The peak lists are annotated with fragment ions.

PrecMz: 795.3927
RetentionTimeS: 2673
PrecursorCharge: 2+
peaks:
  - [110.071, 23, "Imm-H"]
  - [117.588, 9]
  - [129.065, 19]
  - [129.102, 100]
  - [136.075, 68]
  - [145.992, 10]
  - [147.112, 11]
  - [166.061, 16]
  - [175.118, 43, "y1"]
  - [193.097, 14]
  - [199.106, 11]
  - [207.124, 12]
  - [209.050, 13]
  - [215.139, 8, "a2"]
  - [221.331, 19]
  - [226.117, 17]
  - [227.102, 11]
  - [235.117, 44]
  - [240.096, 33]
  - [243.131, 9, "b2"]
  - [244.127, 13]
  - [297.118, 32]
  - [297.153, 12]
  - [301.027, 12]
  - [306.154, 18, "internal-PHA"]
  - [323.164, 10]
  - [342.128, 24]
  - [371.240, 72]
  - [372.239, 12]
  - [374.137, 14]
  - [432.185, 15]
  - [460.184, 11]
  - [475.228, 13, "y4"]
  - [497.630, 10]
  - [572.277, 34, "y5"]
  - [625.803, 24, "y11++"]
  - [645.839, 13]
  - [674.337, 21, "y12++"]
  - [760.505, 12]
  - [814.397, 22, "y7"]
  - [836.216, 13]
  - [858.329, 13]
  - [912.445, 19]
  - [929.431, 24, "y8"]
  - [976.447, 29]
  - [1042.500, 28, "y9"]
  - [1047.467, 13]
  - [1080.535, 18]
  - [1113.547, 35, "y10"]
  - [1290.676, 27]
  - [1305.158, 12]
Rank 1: IEPHALDELPGQDR (prob. 0.99)
Theoretical neutral mass: 1588.7845 Da
Explained intensity: 27%
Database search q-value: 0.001
Protein's organism: Nitrospira moscoviensis
Neutral mass: 1588.771 Da

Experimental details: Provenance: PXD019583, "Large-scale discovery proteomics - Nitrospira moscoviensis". Sample from Nitrospira moscoviensis. Conditions of this sample: run type: fraction series; strain: M-1; genome: NZ_CP011801.1; material: cells; medium: NOB mineral salts medium with nitrite; setting: membrane bioreactor, steady state; extract: soluble protein fraction, high pH reversed-phase fractionated; fraction: high pH fraction 2. Proteolysis was carried out with trypsin. Data were collected on Q Exactive.